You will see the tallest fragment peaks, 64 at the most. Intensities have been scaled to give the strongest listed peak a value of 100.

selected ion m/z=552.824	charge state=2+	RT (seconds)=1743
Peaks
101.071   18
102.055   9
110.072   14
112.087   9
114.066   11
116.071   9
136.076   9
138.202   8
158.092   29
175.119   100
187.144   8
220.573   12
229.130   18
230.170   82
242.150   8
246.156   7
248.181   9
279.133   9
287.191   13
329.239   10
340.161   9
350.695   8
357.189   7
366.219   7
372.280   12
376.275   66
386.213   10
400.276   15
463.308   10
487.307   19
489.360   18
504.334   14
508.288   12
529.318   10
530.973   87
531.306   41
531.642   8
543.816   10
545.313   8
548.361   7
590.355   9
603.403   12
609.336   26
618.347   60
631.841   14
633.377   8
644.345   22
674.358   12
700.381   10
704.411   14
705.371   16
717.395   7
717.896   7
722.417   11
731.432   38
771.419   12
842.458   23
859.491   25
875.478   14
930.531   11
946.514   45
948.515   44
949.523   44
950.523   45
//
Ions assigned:
175.119: y1 +R
246.156: y2 +A
705.371: y6
287.191: b1 +(+229.16)-G
400.276: b2 +I
487.307: b3 +S
618.347: b4 +M
731.432: b5 +L
859.491: b6 +Q
930.531: b7 +A
158.092: y1-NH3
229.130: y2-NH3
357.189: y3-NH3
842.458: b6-NH3
372.280: a2
590.355: a4
543.816: prec-H2O 2+
101.071: immonium Q
112.087: immonium R-NH3
230.170: tag ion
Possible peptides:
  (+229.16)-GISMLQAR, 99%
Modifications: a TMT 6/10/11-plex tag on the N-terminus | Calculated monoisotopic mass: 1103.6324 Da | Matched intensity: 40%
Likely co-fragmented peptide: (+229.16)-QNVEAALAEQK(+229.16) (3+, m/z 553.65): y1 376.275, y2 504.334, y3 633.377, b4 700.381, y4 704.411, b5 771.419

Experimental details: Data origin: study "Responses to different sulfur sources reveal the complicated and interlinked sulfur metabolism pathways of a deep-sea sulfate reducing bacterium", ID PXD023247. Derived from Oceanidesulfovibrio marinus. Experimental condition: run type: fraction series; strain: CS1; material: cells. The proteins were cleaved with trypsin. These are HCD spectra acquired on Q Exactive Plus.